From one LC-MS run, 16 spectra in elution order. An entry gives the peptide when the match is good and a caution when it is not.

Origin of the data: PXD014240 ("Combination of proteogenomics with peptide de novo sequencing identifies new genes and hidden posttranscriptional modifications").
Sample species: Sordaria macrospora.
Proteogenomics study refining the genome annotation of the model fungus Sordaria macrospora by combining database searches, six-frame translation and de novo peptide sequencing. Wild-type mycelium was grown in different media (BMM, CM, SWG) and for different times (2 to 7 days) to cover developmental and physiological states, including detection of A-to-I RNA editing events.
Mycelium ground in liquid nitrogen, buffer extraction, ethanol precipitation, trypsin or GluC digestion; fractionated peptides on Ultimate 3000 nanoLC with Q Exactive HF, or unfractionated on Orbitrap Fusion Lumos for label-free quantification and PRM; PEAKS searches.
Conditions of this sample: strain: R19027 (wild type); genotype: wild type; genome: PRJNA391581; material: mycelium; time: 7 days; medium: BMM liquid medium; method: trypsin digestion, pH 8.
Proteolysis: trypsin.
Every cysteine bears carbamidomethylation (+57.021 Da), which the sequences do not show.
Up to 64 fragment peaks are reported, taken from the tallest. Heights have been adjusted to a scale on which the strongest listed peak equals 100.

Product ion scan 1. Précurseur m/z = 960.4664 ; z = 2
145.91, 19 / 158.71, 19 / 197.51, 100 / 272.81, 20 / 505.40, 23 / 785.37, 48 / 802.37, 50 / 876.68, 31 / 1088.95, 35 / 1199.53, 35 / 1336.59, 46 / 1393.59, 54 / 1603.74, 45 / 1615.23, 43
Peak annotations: 785.37 y7; 802.37 y15 2+; 1199.53 y11; 1336.59 y12; 1393.59 y13; 1603.74 y15
Match: TSKPIGHNNGEPESPAER (90%)

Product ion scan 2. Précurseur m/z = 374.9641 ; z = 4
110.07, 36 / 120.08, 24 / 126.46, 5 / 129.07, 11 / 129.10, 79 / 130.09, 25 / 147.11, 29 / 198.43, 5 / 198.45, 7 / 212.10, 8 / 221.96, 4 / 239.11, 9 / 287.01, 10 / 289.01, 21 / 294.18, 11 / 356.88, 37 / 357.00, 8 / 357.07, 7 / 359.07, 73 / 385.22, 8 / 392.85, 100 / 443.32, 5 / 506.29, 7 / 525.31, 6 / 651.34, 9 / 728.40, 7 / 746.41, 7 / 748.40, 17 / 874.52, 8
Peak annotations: 110.07 Imm-H; 120.08 b3-H2O 2+; 129.10 y1-H2O; 130.09 y1-NH3; 147.11 y1; 294.18 y2; 385.22 b4; 506.29 y8 2+; 874.52 y7
Match: KAGQTHLDRPVFK (90%)

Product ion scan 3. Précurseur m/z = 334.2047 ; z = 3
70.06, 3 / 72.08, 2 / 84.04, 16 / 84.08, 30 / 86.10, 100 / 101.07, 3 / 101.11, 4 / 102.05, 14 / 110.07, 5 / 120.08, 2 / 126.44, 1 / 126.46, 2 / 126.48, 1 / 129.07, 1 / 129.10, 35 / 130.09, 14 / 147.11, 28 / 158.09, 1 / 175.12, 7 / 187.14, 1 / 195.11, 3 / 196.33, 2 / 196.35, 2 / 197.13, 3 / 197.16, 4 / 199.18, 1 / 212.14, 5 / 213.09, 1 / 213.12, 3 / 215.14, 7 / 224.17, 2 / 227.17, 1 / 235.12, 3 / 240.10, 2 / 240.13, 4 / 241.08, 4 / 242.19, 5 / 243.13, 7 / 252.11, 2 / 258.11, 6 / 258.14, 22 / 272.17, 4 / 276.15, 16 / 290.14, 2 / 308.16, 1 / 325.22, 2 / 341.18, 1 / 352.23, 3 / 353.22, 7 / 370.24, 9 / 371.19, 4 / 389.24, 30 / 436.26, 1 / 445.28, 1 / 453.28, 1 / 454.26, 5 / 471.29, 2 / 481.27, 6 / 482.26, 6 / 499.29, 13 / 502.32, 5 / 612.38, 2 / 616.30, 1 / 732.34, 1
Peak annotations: 84.04 Imm-E-H2O; 84.08 Imm-K-NH3; 86.10 Imm-L/I; 101.07 Imm-Q; 101.11 a1; 102.05 Imm-E; 129.10 y1-H2O; 130.09 y1-NH3; 147.11 y1; 199.18 internal-LL-CO; 215.14 internal-EL-CO; 224.17 b2-H2O; 227.17 internal-LL; 240.10 internal-QE-H2O; 242.19 b2; 243.13 internal-EL; 258.11 internal-QE; 258.14 y2-H2O; 276.15 y2; 352.23 b3-H2O; 353.22 b3-NH3; 370.24 b3; 371.19 internal-IQE; 389.24 y3; 471.29 a4; 481.27 b4-H2O; 482.26 b4-NH3; 499.29 b4; 502.32 y4; 612.38 b5
Match: KIQELLEK (99%)

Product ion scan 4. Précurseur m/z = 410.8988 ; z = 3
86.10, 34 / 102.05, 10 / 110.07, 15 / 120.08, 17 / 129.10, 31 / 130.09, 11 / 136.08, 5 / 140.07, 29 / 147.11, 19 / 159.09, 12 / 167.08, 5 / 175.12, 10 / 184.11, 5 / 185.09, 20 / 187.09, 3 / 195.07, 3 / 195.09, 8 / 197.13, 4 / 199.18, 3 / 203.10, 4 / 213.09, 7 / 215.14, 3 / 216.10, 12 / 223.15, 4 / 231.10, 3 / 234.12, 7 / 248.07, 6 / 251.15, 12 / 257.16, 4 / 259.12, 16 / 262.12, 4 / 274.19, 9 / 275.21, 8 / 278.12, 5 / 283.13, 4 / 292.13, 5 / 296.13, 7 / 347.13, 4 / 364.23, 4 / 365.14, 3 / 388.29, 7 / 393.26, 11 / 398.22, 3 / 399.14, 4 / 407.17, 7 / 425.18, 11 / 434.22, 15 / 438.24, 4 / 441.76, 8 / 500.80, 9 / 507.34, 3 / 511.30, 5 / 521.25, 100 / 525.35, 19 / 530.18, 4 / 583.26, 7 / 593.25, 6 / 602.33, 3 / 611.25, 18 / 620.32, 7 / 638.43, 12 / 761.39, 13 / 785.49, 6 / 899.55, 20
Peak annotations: 86.10 Imm-L/I; 102.05 a1; 110.07 Imm-H; 120.08 Imm-F; 129.10 y1-H2O; 130.09 y1-NH3; 147.11 y1; 203.10 a2; 213.09 b2-H2O; 231.10 b2; 275.21 y2; 364.23 internal-LHI; 388.29 y3; 393.26 y6 2+; 441.76 y7-NH3 2+; 500.80 y8 2+; 507.34 y4-H2O; 511.30 internal-FLHI; 525.35 y4; 593.25 b5; 638.43 y5; 785.49 y6; 899.55 y7
Match: ETTNFLHIKK (99%)
Looks chimeric with: GHTEWVSCVR/3 at m/z 410.86, with 175.12 y1; 195.09 b2; 274.19 y2; 425.18 b4; 434.22 y3; 521.25 y4; 611.25 b5; 620.32 y5

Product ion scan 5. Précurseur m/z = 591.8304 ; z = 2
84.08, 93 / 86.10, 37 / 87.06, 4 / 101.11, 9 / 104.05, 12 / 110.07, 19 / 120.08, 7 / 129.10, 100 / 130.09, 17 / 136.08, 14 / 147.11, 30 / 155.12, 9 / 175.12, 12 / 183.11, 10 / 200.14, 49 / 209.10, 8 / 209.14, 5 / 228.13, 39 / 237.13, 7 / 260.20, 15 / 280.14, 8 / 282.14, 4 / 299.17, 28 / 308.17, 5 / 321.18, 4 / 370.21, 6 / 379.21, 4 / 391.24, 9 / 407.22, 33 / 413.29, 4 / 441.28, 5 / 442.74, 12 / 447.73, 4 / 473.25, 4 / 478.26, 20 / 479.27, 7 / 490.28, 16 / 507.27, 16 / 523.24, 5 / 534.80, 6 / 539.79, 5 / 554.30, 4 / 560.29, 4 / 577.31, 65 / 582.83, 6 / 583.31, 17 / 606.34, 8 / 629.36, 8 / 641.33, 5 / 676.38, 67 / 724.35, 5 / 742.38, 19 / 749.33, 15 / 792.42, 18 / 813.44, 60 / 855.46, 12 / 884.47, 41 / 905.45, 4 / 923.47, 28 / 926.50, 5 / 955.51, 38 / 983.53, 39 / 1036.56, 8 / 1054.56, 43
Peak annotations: 84.08 Imm-K-NH3; 86.10 Imm-L/I; 101.11 a1; 104.05 Imm-M; 129.10 y1-H2O; 130.09 y1-NH3; 136.08 Imm-Y; 147.11 y1; 183.11 b2-NH3; 200.14 b2; 260.20 y2; 391.24 y3; 413.29 a5; 441.28 b5; 554.30 y4; 582.83 precursor-H2O 2+; 583.31 precursor-NH3 2+; 629.36 b7; 641.33 y5; 742.38 y6; 792.42 b8; 855.46 y7; 905.45 b9-H2O; 923.47 b9; 926.50 y8; 983.53 y9; 1036.56 b10; 1054.56 y10
Match: KAGAITSYMIK (99%)
Looks chimeric with: NLAAHVSPAFR/2 at m/z 591.82, with 175.12 y1; 228.13 b2; 299.17 b3; 370.21 b4; 507.27 b5; 577.31 y5; 606.34 b6; 676.38 y6; 813.44 y7; 884.47 y8; 955.51 y9

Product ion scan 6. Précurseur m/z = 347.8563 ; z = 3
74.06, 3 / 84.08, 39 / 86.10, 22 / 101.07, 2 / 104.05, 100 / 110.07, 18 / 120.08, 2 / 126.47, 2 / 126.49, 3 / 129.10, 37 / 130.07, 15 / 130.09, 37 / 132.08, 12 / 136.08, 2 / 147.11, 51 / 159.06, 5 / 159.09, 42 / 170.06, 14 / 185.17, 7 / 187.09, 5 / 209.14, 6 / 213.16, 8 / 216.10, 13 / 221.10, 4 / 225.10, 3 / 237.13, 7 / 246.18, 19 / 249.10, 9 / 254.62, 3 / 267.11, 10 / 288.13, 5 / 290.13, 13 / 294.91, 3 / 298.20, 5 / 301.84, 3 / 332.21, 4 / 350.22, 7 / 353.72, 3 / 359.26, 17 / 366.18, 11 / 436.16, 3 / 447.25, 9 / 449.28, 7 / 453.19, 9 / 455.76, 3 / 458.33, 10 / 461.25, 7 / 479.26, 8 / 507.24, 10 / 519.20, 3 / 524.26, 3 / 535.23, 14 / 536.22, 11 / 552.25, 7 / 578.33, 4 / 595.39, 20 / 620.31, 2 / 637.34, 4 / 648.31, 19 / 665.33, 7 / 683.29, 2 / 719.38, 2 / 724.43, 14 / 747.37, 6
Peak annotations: 74.06 y1 2+; 84.08 Imm-K-NH3; 86.10 Imm-L/I; 104.05 Imm-M; 110.07 Imm-H; 129.10 y1-H2O; 130.09 y1-NH3; 147.11 y1; 159.09 Imm-W; 185.17 internal-VL-CO; 209.14 internal-HV-CO; 213.16 internal-VL; 237.13 internal-HV; 246.18 y2; 249.10 internal-EH-H2O; 267.11 internal-EH; 290.13 a2; 298.20 y5 2+; 350.22 internal-HVL; 353.72 y6-H2O 2+; 359.26 y3; 366.18 internal-EHV; 447.25 y7-NH3 2+; 449.28 internal-HVLV; 453.19 internal-WEH; 455.76 y7 2+; 458.33 y4; 479.26 internal-EHVL; 552.25 internal-WEHV; 595.39 y5; 683.29 b5; 724.43 y6
Match: MWEHVLVK (99%)

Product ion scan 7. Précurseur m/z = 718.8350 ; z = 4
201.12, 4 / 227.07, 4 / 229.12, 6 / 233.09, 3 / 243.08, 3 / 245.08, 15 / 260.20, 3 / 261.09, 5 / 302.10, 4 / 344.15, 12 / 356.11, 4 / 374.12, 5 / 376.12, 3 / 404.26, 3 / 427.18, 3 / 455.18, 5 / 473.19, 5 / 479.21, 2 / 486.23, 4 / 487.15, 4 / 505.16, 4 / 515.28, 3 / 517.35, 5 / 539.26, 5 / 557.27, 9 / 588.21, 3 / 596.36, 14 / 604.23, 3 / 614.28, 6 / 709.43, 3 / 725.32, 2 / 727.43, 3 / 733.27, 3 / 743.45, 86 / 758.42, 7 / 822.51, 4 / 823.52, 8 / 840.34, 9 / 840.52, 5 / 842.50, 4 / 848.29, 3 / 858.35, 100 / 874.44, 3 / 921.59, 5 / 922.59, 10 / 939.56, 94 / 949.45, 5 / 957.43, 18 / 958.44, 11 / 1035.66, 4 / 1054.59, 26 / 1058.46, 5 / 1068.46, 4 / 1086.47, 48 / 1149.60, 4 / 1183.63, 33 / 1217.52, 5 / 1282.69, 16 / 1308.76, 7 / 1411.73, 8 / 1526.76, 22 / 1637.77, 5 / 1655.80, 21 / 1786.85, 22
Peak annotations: 201.12 internal-VE-CO; 227.07 internal-ED-H2O; 229.12 internal-VE; 233.09 internal-EM-CO; 243.08 internal-EM-H2O; 245.08 internal-ED; 261.09 internal-EM; 302.10 internal-GED; 344.15 internal-EDV; 356.11 internal-EDE-H2O; 374.12 internal-EDE; 376.12 internal-MED; 404.26 y3; 473.19 internal-EDVE; 479.21 b9 2+; 486.23 b4; 505.16 internal-EMED; 517.35 y4; 539.26 b5-H2O; 557.27 b5; 614.28 b6; 725.32 b7-H2O; 743.45 y6; 840.34 b8-H2O; 842.50 y7; 858.35 b8; 939.56 y8; 949.45 y16-H2O 2+; 957.43 b9; 958.44 y16 2+; 1054.59 y9; 1068.46 b10-H2O; 1086.47 b10; 1183.63 y10; 1217.52 b11; 1282.69 y11; 1411.73 y12; 1526.76 y13; 1637.77 y14-H2O; 1655.80 y14; 1786.85 y15
Match: EREAAGEDVEMEDEVEDPVPELTKR (99%)

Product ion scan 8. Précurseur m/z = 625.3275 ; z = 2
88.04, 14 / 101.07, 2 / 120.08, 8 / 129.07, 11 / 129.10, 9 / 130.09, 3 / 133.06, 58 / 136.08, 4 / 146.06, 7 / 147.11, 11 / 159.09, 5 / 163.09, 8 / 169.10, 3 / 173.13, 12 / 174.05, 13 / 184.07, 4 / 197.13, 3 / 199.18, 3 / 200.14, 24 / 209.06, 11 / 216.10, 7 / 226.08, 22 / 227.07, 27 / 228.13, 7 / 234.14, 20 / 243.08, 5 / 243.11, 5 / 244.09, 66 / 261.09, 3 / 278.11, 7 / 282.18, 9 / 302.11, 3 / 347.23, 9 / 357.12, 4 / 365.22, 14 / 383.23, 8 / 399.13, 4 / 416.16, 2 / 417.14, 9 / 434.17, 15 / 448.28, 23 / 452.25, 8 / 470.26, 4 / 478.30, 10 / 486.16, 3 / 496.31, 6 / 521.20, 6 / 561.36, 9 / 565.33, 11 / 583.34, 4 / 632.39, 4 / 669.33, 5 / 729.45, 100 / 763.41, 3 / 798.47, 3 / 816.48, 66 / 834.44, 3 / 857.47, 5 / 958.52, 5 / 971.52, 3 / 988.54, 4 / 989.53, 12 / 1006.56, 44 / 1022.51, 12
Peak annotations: 88.04 Imm-D; 101.07 Imm-Q; 129.10 y1-H2O; 130.09 y1-NH3; 147.11 y1; 200.14 a2; 228.13 b2; 763.41 y6; 834.44 y7; 857.47 y8-CH4SO; 958.52 y9-CH4SO; 1022.51 y9
Match: NLTSAM[Oxidation]IQDLK (90%)

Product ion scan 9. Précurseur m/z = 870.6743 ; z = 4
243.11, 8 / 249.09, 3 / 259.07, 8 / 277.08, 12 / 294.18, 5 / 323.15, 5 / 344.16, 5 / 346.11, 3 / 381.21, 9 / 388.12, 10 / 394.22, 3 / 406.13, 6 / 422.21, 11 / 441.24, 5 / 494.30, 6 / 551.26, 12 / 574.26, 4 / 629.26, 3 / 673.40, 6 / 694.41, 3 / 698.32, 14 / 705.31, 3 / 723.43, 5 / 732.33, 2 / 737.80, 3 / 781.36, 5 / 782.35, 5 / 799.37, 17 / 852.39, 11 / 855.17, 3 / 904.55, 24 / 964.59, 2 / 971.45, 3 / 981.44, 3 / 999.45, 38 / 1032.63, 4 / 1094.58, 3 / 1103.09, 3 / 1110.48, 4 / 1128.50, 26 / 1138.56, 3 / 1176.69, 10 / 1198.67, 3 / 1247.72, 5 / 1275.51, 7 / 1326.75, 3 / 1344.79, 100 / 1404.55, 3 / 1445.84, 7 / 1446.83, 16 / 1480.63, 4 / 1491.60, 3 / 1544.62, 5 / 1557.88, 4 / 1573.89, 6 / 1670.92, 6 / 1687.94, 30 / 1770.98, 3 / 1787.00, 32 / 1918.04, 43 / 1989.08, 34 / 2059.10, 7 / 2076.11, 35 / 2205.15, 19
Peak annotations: 243.11 internal-NQ; 249.09 internal-EM[Oxidation]-CO; 259.07 internal-EM[Oxidation]-H2O; 277.08 internal-EM[Oxidation]; 294.18 y2; 323.15 b4; 344.16 internal-NQT; 381.21 y3; 388.12 internal-EEM[Oxidation]-H2O; 394.22 a5; 406.13 internal-EEM[Oxidation]; 422.21 b5; 441.24 internal-PAGSK; 494.30 y4; 551.26 b6; 629.26 b12-H2O 2+; 694.41 y6; 698.32 b7; 723.43 y14 2+; 781.36 b8-H2O; 799.37 b8; 852.39 b9-H2O; 904.55 y8; 971.45 a10; 981.44 b10-H2O; 999.45 b10; 1032.63 y9; 1094.58 y21-NH3 2+; 1103.09 y21 2+; 1110.48 b11-H2O; 1128.50 b11; 1176.69 y11; 1247.72 y12; 1275.51 b12; 1326.75 y13-H2O; 1344.79 y13; 1404.55 b13; 1445.84 y14; 1491.60 b14; 1544.62 b15-H2O; 1573.89 y15; 1670.92 y16-NH3; 1687.94 y16; 1787.00 y17; 1918.04 y18; 1989.08 y19; 2059.10 y20-NH3; 2076.11 y20; 2205.15 y21
Match: GGAHVEFTAEEM[Oxidation]ESAMVNQTPAGSKPLSILSFK (99%)

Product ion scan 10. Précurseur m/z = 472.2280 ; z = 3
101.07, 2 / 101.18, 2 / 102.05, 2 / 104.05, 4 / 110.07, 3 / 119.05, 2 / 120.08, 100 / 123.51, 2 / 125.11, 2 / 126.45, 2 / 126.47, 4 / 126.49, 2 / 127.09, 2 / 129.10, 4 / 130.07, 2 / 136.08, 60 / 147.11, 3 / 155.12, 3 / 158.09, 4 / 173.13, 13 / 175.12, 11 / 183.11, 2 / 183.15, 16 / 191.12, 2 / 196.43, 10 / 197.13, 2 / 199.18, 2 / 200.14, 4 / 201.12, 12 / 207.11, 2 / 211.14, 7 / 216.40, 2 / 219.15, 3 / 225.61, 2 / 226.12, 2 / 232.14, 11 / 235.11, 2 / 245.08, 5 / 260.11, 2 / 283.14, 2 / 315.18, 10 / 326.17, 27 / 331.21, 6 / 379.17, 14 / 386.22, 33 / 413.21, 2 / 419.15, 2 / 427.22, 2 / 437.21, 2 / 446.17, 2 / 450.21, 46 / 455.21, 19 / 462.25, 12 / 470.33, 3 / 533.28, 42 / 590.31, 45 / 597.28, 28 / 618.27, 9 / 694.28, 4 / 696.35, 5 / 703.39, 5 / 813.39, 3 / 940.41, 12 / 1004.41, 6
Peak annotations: 102.05 Imm-E; 104.05 Imm-M; 120.08 Imm-F; 136.08 Imm-Y; 158.09 y1-NH3; 173.13 a2; 175.12 y1; 183.11 b2-H2O; 183.15 internal-PL-CO; 201.12 b2; 211.14 internal-PL; 225.61 y4 2+; 232.14 y2; 245.08 internal-DE; 315.18 y3-CH4SO; 326.17 internal-PLD; 379.17 y3; 386.22 y4-CH4SO; 413.21 internal-SPLD; 450.21 y4; 455.21 internal-PLDE; 533.28 y5-CH4SO; 597.28 y5; 618.27 internal-PLDEY; 696.35 y6-CH4SO; 940.41 y8-CH4SO; 1004.41 y8
Match: LSPLDEYFAM[Oxidation]GR (99%)

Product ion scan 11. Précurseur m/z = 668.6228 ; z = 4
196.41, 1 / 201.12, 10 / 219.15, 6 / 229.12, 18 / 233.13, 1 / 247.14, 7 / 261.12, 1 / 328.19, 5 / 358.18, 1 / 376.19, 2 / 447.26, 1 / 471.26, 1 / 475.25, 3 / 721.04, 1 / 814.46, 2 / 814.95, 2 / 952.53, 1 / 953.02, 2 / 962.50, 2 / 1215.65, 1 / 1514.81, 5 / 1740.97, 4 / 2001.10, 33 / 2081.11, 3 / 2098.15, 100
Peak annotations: 201.12 a2; 219.15 internal-VF-CO; 229.12 b2; 233.13 internal-PY-CO; 247.14 internal-VF; 261.12 internal-PY; 328.19 b3; 358.18 internal-PPY; 376.19 internal-EVF; 447.26 a4; 471.26 internal-PPYL; 475.25 b4; 814.46 y14 2+; 952.53 y16 2+; 962.50 y8; 1215.65 y10; 1514.81 y13; 1740.97 y15; 2001.10 y17; 2081.11 y18-NH3; 2098.15 y18
Match: VEVFVPPYLLNGKPRPSFTLQNR (99%)

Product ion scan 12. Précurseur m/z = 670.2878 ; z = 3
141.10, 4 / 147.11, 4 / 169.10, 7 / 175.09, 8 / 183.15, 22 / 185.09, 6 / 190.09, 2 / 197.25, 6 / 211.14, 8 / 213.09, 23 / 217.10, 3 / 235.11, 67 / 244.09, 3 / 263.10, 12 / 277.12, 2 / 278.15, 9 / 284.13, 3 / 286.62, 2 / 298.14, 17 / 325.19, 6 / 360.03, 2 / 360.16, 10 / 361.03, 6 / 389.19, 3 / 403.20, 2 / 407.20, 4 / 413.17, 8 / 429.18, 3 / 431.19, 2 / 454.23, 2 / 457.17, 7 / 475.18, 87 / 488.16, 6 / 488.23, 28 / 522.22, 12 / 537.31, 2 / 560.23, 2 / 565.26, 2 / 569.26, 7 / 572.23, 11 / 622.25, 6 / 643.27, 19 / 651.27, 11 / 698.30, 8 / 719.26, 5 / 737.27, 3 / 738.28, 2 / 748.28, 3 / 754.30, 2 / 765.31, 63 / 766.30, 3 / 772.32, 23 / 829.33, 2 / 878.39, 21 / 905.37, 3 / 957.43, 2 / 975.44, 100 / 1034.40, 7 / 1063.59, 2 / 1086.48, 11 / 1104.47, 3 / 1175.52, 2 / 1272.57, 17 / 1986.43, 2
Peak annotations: 147.11 y1; 169.10 internal-PA; 183.15 internal-PI-CO; 185.09 internal-PD-CO; 211.14 internal-PI; 213.09 internal-PD; 235.11 a2; 244.09 internal-NE; 263.10 b2; 278.15 y2; 298.14 internal-PAE; 325.19 internal-PIN; 360.16 b3; 389.19 y3-H2O; 407.20 y3; 413.17 internal-DPAE; 431.19 y7-NH3 2+; 454.23 internal-EPIN; 457.17 b4-H2O; 475.18 b4; 488.16 internal-NEDE; 488.23 y8 2+; 522.22 y4; 569.26 internal-PINED; 572.23 internal-PDFDP; 622.25 b5; 643.27 internal-PDFDPA; 651.27 y5; 698.30 internal-PINEDE; 719.26 b6-H2O; 737.27 b6; 748.28 y6-NH3; 765.31 y6; 878.39 y7; 905.37 b8; 957.43 y8-H2O; 975.44 y8; 1034.40 b9; 1086.48 y9-H2O; 1104.47 y9; 1175.52 y10; 1272.57 y11
Match: DFPDFDPAEPINEDEMK (99%)

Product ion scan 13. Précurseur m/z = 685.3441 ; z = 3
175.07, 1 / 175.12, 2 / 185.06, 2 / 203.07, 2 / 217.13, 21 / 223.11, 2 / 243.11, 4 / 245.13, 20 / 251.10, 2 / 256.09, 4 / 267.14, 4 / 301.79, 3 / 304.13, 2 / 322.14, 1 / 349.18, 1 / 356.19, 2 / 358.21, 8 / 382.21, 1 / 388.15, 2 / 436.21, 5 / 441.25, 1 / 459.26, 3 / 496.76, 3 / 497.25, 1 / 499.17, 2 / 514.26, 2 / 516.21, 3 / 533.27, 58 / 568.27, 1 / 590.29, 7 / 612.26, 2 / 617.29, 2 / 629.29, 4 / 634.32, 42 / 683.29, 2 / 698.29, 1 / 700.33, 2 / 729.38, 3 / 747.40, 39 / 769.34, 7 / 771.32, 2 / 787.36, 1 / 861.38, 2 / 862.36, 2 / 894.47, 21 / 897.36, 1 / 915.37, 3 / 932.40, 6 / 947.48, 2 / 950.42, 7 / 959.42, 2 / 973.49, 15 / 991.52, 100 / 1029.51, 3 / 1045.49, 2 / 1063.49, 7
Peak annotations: 175.07 a2; 175.12 y1; 185.06 b2-H2O; 203.07 b2; 223.11 internal-SY-CO; 243.11 internal-NQ; 245.13 y2-NH3; 251.10 internal-SY; 256.09 b3-H2O; 267.14 y5 2+; 304.13 internal-ASY-H2O; 322.14 internal-ASY; 349.18 y3; 356.19 internal-NQL; 358.21 internal-LPF; 388.15 b4; 436.21 y4; 459.26 internal-PFLT; 499.17 b5-NH3; 516.21 b5; 533.27 y5; 612.26 b6-NH3; 617.29 y6-NH3; 629.29 b6; 634.32 y6; 683.29 b7-NH3; 700.33 b7; 729.38 y7-H2O; 747.40 y7; 769.34 b8-H2O; 787.36 b8; 894.47 y8; 950.42 b9; 991.52 y9; 1045.49 b10-H2O
Match: DSANQLASYLPFLTPSSSR (99%)

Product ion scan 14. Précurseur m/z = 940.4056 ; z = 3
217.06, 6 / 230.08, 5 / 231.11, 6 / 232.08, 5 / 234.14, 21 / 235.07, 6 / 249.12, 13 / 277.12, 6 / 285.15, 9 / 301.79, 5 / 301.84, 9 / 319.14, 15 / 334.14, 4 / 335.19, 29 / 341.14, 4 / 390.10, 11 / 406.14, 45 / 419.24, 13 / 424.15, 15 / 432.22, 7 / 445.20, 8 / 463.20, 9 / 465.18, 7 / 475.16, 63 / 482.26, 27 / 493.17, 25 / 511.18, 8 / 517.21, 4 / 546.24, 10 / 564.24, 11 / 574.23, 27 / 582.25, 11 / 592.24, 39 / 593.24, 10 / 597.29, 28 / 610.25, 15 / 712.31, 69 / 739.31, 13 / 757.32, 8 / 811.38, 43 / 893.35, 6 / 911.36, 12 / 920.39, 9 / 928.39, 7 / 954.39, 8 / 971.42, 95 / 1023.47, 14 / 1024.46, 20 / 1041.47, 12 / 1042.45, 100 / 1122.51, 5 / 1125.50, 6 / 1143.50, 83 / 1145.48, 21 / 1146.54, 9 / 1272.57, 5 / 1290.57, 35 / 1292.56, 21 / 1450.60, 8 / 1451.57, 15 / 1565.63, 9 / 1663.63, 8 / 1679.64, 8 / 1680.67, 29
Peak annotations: 217.06 internal-M[Oxidation]S-H2O; 230.08 internal-DN; 232.08 internal-AC; 234.14 y2; 235.07 internal-M[Oxidation]S; 249.12 a2; 277.12 b2; 285.15 internal-GNL; 319.14 internal-FGN; 334.14 internal-M[Oxidation]SV; 335.19 y3; 390.10 internal-DNC; 406.14 b3-H2O; 424.15 b3; 432.22 internal-FGNL; 482.26 y4; 493.17 b4-H2O; 511.18 b4; 582.25 a5; 592.24 b5-H2O; 597.29 y5; 610.25 b5; 712.31 y6; 739.31 b6-H2O; 757.32 b6; 811.38 y7; 911.36 b8-NH3; 928.39 b8; 954.39 y8-NH3; 971.42 y8; 1023.47 b9-H2O; 1024.46 b9-NH3; 1041.47 b9; 1042.45 y9; 1122.51 b10-H2O; 1125.50 y10-H2O; 1143.50 y10; 1272.57 y11-H2O; 1290.57 y11; 1450.60 y12; 1679.64 y14
Match: EFM[Oxidation]SVFGNLVDNCFTACVDDFTSK (99%)

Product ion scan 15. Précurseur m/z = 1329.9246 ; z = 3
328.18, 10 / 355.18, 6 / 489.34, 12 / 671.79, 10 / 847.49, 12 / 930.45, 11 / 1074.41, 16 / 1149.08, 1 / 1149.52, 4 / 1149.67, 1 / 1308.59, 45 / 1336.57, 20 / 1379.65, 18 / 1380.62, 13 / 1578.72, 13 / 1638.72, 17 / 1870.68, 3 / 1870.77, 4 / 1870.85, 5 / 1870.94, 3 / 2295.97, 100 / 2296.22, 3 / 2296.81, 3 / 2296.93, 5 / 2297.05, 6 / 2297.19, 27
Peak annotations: 328.18 b3; 489.34 y4; 847.49 y8; 1379.65 y12; 1870.85 b16-H2O
Match: DVLQEEDNMEDFLNPVTETMEEAWCDEASATLKK (60%) or something else (40%)

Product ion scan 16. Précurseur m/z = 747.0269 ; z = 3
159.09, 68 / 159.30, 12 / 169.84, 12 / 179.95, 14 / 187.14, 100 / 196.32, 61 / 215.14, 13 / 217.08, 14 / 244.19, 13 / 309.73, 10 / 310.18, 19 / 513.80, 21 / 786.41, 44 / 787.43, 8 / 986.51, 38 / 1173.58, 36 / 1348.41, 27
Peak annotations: 187.14 a2; 215.14 b2; 217.08 internal-TD; 310.18 y2; 786.41 y6; 986.51 y8
Match: TLTDFSECIWTVFDTIYK (60%) or something else (40%)